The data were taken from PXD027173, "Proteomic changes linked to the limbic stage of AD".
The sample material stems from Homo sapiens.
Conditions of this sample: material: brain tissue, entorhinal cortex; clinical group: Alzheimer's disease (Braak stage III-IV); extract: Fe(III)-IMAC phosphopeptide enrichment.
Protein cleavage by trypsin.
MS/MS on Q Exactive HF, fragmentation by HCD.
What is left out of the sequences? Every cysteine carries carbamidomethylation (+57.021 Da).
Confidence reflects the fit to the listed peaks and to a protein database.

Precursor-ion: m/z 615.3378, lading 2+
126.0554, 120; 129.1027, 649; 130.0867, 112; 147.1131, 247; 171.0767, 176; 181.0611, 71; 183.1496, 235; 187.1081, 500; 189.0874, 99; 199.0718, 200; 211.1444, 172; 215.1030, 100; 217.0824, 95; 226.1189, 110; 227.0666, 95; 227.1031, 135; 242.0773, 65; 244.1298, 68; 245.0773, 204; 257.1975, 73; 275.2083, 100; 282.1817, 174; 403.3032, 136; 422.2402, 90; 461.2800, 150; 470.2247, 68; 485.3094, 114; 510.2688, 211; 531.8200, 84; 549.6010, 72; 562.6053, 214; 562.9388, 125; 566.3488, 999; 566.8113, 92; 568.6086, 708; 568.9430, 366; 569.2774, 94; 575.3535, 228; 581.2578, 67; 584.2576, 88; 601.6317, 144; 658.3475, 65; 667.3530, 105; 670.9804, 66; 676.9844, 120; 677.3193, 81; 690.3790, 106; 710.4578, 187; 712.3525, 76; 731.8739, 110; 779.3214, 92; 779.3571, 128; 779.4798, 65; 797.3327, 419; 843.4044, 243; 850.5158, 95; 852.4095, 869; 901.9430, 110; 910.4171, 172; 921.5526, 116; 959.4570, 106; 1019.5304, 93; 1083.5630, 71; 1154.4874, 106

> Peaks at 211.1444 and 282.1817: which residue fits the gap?
The gap is 71.0373, which matches alanine (A), residue mass 71.0371.

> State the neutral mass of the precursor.
First m/z − 1.00728, then × 2: 1228.661 Da.

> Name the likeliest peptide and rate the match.
PLAAS[Phospho]PKPAGLK
Confidence: 0.99
Alternative assignments: none

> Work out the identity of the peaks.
{"129.1027": "y1-18", "130.0867": "y1-17", "147.1131": "y1", "183.1496": "a2", "211.1444": "b2", "226.1189": "internal-PAG", "282.1817": "b3", "422.2402": "b5-98", "461.2800": "y10-98^2", "485.3094": "y5", "510.2688": "y10^2", "566.3488": "prec-98^2", "566.8113": "y11^2", "710.4578": "y7", "779.4798": "y8-98", "850.5158": "y9-98", "921.5526": "y10-98", "1019.5304": "y10", "1083.5630": "b11"}